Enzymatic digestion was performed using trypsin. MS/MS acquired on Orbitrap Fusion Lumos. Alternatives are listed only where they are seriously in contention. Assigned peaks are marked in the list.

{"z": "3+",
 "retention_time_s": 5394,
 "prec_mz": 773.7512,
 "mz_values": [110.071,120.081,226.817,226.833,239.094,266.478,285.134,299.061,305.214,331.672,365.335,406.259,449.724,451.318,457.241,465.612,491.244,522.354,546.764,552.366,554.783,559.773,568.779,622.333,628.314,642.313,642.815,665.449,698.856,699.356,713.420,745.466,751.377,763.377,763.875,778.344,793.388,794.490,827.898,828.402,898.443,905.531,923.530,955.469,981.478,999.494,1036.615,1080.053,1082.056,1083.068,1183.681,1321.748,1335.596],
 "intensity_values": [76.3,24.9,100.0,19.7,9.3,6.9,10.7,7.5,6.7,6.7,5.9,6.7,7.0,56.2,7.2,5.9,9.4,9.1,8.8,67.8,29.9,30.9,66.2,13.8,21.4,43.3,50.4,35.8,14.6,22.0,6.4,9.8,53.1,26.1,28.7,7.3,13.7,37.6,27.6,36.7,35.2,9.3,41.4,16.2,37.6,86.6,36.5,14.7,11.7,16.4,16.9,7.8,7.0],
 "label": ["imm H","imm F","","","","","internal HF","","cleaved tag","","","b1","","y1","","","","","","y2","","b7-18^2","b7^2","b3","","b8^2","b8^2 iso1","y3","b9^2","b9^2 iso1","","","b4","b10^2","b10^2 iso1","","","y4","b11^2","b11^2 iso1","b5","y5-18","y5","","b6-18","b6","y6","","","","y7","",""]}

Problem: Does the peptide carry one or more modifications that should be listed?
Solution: Yes, a TMTpro tag on the N-terminus and a TMTpro tag on K14.

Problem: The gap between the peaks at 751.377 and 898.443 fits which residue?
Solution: The distance between the peaks is 147.066, which fits the residue mass of phenylalanine (F), 147.068.

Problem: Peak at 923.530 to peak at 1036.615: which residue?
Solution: The observed gap, 113.085, agrees with the residue mass of leucine or isoleucine (L/I), 113.084.

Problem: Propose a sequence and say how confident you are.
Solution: (+304.21)-TSEEFTHFLEELTK(+304.21), probability 0.99

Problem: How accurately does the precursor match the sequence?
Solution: Theoretical m/z = 773.7503, thus error = +1.1 ppm.